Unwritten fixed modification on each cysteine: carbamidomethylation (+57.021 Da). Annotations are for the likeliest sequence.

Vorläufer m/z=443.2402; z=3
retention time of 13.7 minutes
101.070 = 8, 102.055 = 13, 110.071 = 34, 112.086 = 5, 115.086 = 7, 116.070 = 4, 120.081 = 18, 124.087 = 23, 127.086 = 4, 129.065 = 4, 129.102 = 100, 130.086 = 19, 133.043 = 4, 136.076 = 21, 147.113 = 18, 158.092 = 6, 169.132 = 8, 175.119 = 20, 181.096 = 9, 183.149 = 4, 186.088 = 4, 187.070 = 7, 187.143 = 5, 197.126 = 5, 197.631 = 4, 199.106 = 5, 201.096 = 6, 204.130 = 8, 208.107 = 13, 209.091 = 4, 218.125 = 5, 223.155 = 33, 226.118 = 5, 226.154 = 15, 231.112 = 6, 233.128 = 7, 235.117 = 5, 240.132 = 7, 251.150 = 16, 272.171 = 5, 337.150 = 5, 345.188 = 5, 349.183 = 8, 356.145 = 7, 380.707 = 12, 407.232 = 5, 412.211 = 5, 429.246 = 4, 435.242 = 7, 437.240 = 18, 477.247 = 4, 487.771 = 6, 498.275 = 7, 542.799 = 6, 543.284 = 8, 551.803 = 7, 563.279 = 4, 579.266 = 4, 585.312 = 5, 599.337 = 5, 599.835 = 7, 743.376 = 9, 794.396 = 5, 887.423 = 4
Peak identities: a1 at 101.070, imm(R-NH3) at 112.086, y1-NH3 at 158.092, y1 at 175.119, b2-H2O at 208.107, b2-NH3 at 209.091, b2 at 226.118, b3-NH3 at 337.150, y6++ at 345.188, y7++ at 380.707, y9++ at 487.771, y4-NH3 at 498.275, y10-H2O++ at 542.799, y10-NH3++ at 543.284, y10++ at 551.803, y5-NH3 at 585.312, y7-NH3 at 743.376
Proposed peptides:
1. QPQTLASSPRSR (0.99)
PTMs: none
Calculated monoisotopic mass: 1326.7004 Da
Precursor mass error: -1.2 ppm
Bonds covered: 5 of 11
Neutral mass: 1326.699 Da
Order not shown by the fragments: Q1-P2, T4-L5, S7-S11

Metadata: Recorded for this sample: run type: standard. The fragmentation method was HCD. These are synthetic peptides, not a digest.